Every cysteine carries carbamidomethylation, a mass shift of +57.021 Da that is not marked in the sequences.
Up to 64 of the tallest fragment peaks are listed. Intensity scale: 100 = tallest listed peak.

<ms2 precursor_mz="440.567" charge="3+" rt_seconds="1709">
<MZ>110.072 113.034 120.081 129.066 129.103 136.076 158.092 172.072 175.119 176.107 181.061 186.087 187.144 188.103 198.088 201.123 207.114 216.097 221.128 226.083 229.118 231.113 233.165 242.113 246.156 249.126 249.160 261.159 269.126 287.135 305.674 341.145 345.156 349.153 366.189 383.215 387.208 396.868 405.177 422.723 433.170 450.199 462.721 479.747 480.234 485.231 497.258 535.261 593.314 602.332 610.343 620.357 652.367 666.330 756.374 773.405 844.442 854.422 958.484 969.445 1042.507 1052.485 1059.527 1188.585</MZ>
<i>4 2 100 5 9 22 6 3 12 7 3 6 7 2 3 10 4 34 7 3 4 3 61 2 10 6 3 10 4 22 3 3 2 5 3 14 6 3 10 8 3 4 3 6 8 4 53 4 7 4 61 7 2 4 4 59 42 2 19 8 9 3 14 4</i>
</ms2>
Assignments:
y1 +R 175.12
y2 +A 246.16
y3 +H 383.22
y4 +N 497.26
y5 +I 610.34
y5^2+ 305.67
y6 +Y 773.41
y6^2+ 387.21
y7 +A 844.44
y7^2+ 422.72
y8 +N 958.48
y8^2+ 479.75
y9 +T 1059.53
b2 +LF 261.16
y1-NH3 158.09
y3-NH3 366.19
y4-NH3 480.23
y5-NH3 593.31
y6-NH3 756.37
y9-NH3 1042.51
y10-H2O 1188.59
a2 233.17
internal-NA 186.09
internal-TN-CO 188.10
internal-TN-H2O 198.09
internal-TN 216.10
internal-TNA-H2O 269.13
internal-TNA 287.14
internal-NAY 349.15
internal-TNAY 450.20
immonium H 110.07
immonium F 120.08
immonium Y 136.08
Candidate peptides: {"LFTNAYINHAR": "99%"}
Elemental formula: C60H90N18O16
Matched intensity: 82%
Bonds covered: 9 of 10
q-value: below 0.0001
From protein: Pyrimidine 5'-nucleotidase (SMACR_01726, A0A8S9A1U0)
Observed mass: 1318.679 Da

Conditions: Sample from Sordaria macrospora. Conditions of this sample: strain: R19027 (wild type); genotype: wild type; genome: PRJNA391581; material: mycelium; time: 7 days; medium: BMM liquid medium; method: trypsin digestion, pH 8. Peptides were generated by digestion with trypsin.